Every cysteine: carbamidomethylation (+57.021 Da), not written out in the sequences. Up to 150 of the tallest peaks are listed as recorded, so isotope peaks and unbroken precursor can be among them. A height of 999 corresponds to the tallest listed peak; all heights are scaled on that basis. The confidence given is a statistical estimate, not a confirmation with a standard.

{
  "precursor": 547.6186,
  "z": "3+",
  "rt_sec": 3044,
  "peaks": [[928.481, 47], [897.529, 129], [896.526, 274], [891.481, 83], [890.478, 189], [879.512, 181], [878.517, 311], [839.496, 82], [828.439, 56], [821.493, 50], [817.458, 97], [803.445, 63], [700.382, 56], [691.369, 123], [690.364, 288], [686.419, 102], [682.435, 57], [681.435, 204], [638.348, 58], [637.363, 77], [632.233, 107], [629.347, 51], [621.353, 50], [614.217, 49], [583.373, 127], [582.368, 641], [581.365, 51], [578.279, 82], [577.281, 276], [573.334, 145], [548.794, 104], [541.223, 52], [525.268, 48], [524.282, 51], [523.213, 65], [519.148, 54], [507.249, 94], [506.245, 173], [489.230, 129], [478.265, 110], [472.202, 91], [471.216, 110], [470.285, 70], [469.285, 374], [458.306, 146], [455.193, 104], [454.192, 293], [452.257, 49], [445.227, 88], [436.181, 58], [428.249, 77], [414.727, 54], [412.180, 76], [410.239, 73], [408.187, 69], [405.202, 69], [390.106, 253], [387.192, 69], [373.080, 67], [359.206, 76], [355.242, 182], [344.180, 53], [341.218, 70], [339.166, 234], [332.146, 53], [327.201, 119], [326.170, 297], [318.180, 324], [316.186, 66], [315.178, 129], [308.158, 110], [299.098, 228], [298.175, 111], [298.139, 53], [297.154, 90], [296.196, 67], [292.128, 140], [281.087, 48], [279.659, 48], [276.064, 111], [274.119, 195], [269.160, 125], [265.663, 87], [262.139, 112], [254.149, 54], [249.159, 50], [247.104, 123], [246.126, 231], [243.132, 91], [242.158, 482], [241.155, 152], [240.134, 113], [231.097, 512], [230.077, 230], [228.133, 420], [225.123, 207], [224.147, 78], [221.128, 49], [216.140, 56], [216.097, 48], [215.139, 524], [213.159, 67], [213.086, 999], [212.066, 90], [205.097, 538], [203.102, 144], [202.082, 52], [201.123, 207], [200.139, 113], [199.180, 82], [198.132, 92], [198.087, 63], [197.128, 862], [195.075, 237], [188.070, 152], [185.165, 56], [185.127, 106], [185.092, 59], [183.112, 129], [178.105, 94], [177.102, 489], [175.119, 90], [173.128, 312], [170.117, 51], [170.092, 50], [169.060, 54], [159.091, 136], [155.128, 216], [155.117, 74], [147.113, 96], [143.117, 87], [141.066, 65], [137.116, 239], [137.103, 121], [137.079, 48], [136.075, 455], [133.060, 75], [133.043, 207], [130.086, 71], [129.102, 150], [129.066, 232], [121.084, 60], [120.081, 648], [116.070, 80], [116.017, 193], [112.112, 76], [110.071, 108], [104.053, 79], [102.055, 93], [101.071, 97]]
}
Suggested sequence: EINDCIGGTVLNISK[Label:13C(6)15N(2)] (confidence 99%)
Modified residues: a heavy SILAC label on K15
Chemical formula: C62[13C]6H117N17[15N]2O25S
Error: +0.5 ppm
Organism: Homo sapiens
Observed mass: 1639.834 Da
Order not fixed by the main ion series: E1-I2, N3-D4, G8-T9
Peak assignments:
mz,ion
155.128,y1
242.158,y2
355.242,y3
469.285,y4
582.368,y5
681.435,y6
341.218,y6++
839.496,y8
896.526,y9
243.132,b2
472.202,b4
632.233,b5
137.116,y1-H2O
224.147,y2-H2O
452.257,y4-NH3
821.493,y8-H2O
878.517,y9-H2O
225.123,b2-H2O
339.166,b3-H2O
454.192,b4-H2O
614.217,b5-H2O
102.055,a1
215.139,a2
198.087,int. GGT-H2O
216.097,int. GGT
228.133,int. IGG
327.201,int. VLN
390.106,int. NDC
428.249,int. TVLN
133.043,immonium C(cam)
216.140,a2 isotope
455.193,b4-H2O isotope
470.285,y4 isotope
583.373,y5 isotope
682.435,y6 isotope
897.529,y9 isotope

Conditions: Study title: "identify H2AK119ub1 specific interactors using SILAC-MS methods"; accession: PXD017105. The sample derives from Homo sapiens. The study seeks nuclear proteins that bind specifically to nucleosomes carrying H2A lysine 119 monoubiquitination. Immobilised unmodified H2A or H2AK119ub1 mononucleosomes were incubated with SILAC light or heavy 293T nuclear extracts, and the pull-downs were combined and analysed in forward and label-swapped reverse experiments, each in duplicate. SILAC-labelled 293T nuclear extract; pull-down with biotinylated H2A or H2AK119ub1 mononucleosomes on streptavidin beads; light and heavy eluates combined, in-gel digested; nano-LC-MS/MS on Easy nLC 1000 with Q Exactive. The protease used was trypsin. Note that the data were acquired on Q Exactive with HCD fragmentation.